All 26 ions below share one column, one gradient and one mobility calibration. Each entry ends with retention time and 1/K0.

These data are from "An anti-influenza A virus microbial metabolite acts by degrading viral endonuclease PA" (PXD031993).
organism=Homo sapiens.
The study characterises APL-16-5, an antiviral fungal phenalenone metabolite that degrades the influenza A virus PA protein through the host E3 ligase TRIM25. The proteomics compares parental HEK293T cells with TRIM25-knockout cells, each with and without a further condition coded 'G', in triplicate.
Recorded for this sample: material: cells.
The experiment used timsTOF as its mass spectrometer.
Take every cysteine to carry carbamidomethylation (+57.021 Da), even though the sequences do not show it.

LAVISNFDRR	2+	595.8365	33.9	0.948
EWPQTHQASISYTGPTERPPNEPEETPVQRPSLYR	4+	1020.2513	40.8	1.103
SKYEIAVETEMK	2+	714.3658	29.1	1.008
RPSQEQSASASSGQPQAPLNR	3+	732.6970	10.3	1.019
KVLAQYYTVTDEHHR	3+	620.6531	16.9	0.901
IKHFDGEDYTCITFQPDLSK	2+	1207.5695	47.8	1.287
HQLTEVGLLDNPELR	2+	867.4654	49.7	1.103
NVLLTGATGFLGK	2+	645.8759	62.6	0.961
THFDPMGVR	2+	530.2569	23.3	0.857
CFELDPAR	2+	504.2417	32.7	0.846
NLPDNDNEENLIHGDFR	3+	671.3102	41.7	0.933
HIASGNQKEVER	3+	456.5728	13.5	0.779
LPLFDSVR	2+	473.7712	34.3	0.825
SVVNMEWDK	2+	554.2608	37.7	0.862
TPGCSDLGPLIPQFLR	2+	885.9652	80.5	1.123
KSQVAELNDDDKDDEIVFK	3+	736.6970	33.7	0.942
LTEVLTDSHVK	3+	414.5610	21.1	0.760
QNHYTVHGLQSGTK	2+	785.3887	8.7	1.062
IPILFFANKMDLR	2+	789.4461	76.1	1.102
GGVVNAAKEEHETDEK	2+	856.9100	7.1	1.133
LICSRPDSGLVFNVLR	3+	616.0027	61.0	0.846
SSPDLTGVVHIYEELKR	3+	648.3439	63.7	0.910
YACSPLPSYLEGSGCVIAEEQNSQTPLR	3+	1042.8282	67.3	1.074
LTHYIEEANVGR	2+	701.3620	20.3	0.985
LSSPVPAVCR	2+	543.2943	28.4	0.869
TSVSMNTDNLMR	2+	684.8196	33.8	0.973